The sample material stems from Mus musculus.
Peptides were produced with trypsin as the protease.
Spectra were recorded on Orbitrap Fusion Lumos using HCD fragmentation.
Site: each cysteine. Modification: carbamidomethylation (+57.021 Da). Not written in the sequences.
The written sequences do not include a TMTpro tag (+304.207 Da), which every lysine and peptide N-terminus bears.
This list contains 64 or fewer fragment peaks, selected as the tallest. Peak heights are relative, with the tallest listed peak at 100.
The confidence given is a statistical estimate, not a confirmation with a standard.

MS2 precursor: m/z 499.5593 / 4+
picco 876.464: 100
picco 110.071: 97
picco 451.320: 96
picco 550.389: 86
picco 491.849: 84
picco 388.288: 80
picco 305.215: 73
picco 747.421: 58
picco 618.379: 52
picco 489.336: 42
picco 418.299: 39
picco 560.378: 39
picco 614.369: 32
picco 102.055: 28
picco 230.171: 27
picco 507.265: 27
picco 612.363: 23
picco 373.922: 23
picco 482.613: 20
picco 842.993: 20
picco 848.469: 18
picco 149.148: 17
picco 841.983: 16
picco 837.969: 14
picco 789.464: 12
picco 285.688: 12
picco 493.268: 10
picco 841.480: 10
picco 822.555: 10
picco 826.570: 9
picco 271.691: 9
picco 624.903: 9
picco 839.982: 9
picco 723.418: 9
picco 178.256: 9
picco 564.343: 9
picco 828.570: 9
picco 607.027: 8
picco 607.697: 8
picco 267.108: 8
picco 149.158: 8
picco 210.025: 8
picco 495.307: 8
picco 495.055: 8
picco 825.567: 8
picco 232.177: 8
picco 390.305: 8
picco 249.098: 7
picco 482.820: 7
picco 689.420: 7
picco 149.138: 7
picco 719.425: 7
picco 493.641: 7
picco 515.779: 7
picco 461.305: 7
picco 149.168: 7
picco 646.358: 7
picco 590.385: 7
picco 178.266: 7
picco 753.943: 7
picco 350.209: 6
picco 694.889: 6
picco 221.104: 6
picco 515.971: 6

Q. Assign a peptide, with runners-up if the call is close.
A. LAEEEHKVK (high)

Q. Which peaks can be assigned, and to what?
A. 102.055 imm(E); 110.071 imm(H); 249.098 int EH-H2O; 267.108 int EH; 305.215 intact tag; 373.922 y4 3+; 390.305 a1; 418.299 b1; 451.320 y1; 482.613 b7 3+; 489.336 b2; 491.849 y3 2+; 495.055 precursor-H2O 4+; 495.307 precursor-H2O 4+ M+1; 507.265 b6 2+; 550.389 y2; 560.378 y4 2+; 590.385 a3; 618.379 b3; 624.903 y5 2+; 689.420 y6 2+; 719.425 a4; 723.418 b7 2+; 747.421 b4; 753.943 y7 2+; 789.464 y8 2+; 848.469 a5; 876.464 b5

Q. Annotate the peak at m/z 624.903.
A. m/z 624.903 represents y5 2+, namely the last 5 residues (EHKVK), charge 2+.

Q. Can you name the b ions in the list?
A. b1, b2, b3, b4, b5, b6 and b7.